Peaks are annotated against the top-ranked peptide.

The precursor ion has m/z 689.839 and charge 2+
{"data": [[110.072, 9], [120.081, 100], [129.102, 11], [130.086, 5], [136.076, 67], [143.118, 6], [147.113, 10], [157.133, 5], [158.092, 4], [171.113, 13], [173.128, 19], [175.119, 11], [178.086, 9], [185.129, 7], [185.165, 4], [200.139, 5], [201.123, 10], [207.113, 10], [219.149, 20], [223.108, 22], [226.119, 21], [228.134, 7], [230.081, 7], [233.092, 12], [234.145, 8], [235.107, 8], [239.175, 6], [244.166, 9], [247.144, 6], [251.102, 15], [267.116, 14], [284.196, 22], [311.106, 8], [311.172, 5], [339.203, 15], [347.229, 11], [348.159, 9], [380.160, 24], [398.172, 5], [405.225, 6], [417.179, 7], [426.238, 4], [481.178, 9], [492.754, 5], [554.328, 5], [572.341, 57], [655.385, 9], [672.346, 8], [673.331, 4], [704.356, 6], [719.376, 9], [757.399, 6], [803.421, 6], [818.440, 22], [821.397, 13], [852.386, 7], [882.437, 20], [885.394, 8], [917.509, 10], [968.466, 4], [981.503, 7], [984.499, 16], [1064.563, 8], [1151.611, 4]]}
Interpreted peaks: 120.081 immonium F, 129.102 y1-H2O, 130.086 y1-NH3, 136.076 immonium Y, 147.113 y1, 173.128 internal LS-CO, 201.123 internal LS, 207.113 internal SF-CO, 219.149 internal FV-CO, 223.108 a2, 226.119 internal PQ, 233.092 b2-H2O, 234.145 y2, 235.107 internal SF, 247.144 internal FV, 251.102 b2, 311.106 internal YM[+15.9949], 339.203 internal PQL, 347.229 y3, 380.160 b3-H2O, 398.172 b3, 426.238 internal PQLS, 554.328 y5-H2O, 572.341 y5, 719.376 y6, 818.440 y7-CH4SO, 882.437 y7, 917.509 y8-CH4SO, 981.503 y8, 1151.611 y10-CH4SO
Candidates, best first:
  YSFVYM[+15.9949]PQLSK	very strong, 99%
PTMs: oxidation on M6
Formula: C65H95N13O18S
Monoisotopic mass: 1377.6639 Da
Cleavages seen: 8 of 10
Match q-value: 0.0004
Precursor neutral mass: 1377.663 Da

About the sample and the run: Species listed for the study: Spodoptera frugiperda and Trichoplusia ni. Conditions of this sample: strain: Sf21; material: cells; extract: tryptic peptides, high pH reversed-phase prefractionated; method: MaxQuant Andromeda peak list, HCD FTMS. The protease used was trypsin. These are deconvoluted peaks, so an ion of higher charge, the precursor included, can appear at its 1+ m/z.